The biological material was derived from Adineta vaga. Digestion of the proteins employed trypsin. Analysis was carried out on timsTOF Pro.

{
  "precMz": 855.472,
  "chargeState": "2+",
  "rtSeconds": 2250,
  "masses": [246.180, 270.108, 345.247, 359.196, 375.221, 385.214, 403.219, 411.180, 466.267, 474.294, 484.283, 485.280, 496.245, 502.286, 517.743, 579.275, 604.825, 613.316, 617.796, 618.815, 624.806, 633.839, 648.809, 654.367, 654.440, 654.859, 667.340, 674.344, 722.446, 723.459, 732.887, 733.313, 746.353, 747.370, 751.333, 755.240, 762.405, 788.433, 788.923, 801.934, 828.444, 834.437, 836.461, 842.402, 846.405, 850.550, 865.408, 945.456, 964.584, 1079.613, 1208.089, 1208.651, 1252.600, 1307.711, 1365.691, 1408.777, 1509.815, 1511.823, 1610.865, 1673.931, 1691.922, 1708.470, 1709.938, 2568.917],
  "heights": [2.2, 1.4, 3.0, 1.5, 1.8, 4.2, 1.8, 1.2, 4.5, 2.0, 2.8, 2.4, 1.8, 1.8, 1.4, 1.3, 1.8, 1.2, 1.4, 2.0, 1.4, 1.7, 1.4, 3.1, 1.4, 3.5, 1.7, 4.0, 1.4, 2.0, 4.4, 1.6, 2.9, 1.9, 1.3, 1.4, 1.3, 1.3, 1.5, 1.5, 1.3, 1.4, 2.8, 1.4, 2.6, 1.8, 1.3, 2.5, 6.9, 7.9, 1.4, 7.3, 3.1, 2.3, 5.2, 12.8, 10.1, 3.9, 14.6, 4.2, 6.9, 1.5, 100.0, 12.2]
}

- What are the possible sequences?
  ITTSVEDNKYTIVVK
Certainty: 0.99

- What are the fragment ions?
  y2 +VK	246.180
y3 +V	345.247
y6 +YTI	722.446
y7 +K	850.550
y8 +N	964.584
y9 +D	1079.613
y10 +E	1208.651
y10++	604.825
y11 +V	1307.711
y11++	654.367
b4	403.219
b5 +V	502.286
b7 +ED	746.353
b11	1252.600
b12 +I	1365.691
b13++ +V	732.887
b4-H2O	385.214
b5-H2O	484.283
b6-H2O	613.316
b8-H2O	842.402
b11-H2O++	617.796
b12-H2O++	674.344
a4	375.221
a5	474.294
precursor	1709.938

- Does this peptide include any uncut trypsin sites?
  Missed cleavage count: 1; located after K9.

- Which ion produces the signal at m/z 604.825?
  The ion observed at m/z 604.825 is y10++. It represents the last 10 residues (EDNKYTIVVK), charge 2+.

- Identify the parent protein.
  Uncharacterized protein (EDS130_LOCUS24124, A0A814UUX1, Adineta ricciae), residues 7586 to 7600 (shared; other genes: 1).